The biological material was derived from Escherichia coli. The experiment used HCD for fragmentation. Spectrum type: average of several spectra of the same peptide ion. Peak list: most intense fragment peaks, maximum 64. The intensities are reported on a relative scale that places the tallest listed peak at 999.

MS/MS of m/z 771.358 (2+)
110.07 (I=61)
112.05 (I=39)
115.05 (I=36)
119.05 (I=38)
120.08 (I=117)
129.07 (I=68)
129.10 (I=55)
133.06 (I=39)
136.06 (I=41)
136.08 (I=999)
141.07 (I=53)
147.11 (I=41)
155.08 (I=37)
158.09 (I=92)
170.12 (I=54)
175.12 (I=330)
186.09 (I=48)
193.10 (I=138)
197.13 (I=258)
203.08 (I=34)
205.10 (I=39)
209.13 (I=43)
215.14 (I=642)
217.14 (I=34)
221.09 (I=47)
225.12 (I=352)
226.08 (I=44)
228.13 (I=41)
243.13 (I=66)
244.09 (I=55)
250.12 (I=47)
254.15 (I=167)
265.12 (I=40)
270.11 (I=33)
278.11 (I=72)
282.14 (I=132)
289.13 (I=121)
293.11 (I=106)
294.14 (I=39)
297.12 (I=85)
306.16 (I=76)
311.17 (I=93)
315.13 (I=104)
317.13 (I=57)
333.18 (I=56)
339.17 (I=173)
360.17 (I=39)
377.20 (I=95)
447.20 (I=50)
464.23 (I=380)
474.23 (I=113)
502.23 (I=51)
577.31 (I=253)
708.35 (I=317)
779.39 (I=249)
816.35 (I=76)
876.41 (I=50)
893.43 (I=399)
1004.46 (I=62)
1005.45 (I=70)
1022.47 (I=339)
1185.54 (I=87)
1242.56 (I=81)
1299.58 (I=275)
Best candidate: ELGGYENAMISAMR 99%
PTMs: none
Calculated mass: 1540.7014 Da
Share of listed intensity explained: 81%
Backbone bonds with an ion: 12 of 13
Fragment matches:
175.12: y1
306.16: y2
377.20: y3
464.23: y4
577.31: y5
708.35: y6
779.39: y7
893.43: y8
1022.47: y9
1185.54: y10
1242.56: y11
1299.58: y12
243.13: b2
158.09: y1-NH3
289.13: y2-NH3
360.17: y3-NH3
876.41: y8-NH3
1004.46: y9-H2O
1005.45: y9-NH3
225.12: b2-H2O
282.14: b3-H2O
339.17: b4-H2O
502.23: b5-H2O
816.35: b8-H2O
215.14: a2
115.05: int. GG
186.09: int. NA
193.10: int. GY-CO
203.08: int. AM
221.09: int. GY
226.08: int. EN-H2O
228.13: int. LGG
244.09: int. EN
265.12: int. YE-CO
278.11: int. GGY
293.11: int. YE
297.12: int. ENA-H2O
315.13: int. ENA
317.13: int. NAM
136.08: immonium Y